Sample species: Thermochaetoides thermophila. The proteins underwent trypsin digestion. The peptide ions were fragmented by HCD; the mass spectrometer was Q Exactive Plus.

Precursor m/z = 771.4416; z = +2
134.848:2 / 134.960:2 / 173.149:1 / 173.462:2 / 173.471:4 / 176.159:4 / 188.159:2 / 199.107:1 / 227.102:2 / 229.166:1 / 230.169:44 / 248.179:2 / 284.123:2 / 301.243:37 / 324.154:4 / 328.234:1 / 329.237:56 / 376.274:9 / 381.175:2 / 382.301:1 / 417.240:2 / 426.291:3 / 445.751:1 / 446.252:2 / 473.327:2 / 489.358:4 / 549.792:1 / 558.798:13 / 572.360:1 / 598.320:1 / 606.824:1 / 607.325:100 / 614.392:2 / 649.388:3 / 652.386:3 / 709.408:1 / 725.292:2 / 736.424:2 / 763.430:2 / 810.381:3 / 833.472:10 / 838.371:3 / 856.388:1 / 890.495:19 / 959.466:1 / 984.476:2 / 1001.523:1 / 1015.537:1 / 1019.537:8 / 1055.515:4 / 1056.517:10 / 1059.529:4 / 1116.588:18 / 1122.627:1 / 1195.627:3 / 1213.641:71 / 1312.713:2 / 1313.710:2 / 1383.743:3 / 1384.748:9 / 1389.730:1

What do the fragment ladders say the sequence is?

Converting the precursor at m/z 771.4416 (2+) to neutral mass gives 1540.869 Da.

y series | from C-terminus | start H2O + H+ (19.018):
y1 376.274: +357.256 = K(+229.16)
y2 489.358: +113.084 = L/I
y3 649.388: +160.030 = C(+57.02)
y4 736.424: +87.036 = S
y5 833.472: +97.048 = P
y6 890.495: +57.023 = G
y7 1019.537: +129.042 = E
y8 1116.588: +97.051 = P
y9 1213.641: +97.053 = P
Last y -> MH+ (whole peptide): 328.23 = V with the terminal +229.16

The b-ion series, read from the N-terminus, with a start of 1.007 (one proton):
b1 329.237: +328.230 = V with the terminal +229.16
b2 426.291: +97.054 = P
b4 652.386: +226.095 = a gap that fits E + P (order open)
b5 709.408: +57.022 = G

Match: [TMT6plex]-VPPEGPSC[Carbamidomethyl]LK[TMT6plex], calculated mass 1540.869 Da. These steps cannot tell L from I.

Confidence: secure, 99%
Peaks accounted for: [(199.107, "PE-CO internal"), (227.102, "PE internal"), (230.169, "intact tag"), (284.123, "PEG internal"), (301.243, "a1"), (324.154, "PPE internal"), (329.237, "b1"), (376.274, "y1"), (381.175, "PPEG internal"), (417.240, "y5²⁺"), (426.291, "b2"), (445.751, "y6²⁺"), (489.358, "y2"), (549.792, "y8-H2O²⁺"), (558.798, "y8²⁺"), (598.320, "y9-H2O²⁺"), (607.325, "y9²⁺"), (649.388, "y3"), (652.386, "b4"), (709.408, "b5"), (736.424, "y4"), (833.472, "y5"), (890.495, "y6"), (1001.523, "y7-H2O"), (1019.537, "y7"), (1116.588, "y8"), (1195.627, "y9-H2O"), (1213.641, "y9")]